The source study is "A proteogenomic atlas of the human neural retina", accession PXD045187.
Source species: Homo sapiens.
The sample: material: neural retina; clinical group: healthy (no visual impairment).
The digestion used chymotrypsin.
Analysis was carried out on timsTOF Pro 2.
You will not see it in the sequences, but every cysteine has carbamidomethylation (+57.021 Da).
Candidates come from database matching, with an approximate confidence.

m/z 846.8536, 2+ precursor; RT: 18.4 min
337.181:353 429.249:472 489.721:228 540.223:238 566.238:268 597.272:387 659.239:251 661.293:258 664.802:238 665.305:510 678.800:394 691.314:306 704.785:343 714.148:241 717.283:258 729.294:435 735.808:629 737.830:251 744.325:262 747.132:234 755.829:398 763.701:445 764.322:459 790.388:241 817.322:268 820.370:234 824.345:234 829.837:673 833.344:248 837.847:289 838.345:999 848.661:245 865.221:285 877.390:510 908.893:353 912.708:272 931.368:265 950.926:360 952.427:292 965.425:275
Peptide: GGSR(+14.02)GGGGYGGSGDGYNGF
Est. probability: 35%
Other contenders: another sequence or form (65%)
Observed mass: 1691.693 Da
Fragment matches: 540.223 = y5-17, 597.272 = b15(2+), 678.800 = b16(2+), 729.294 = y7, 735.808 = b17(2+), 737.830 = y16-17(2+), 755.829 = b18-17(2+), 764.322 = b18(2+), 820.370 = b10, 837.847 = prec-18(2+), 838.345 = prec-17(2+), 877.390 = b11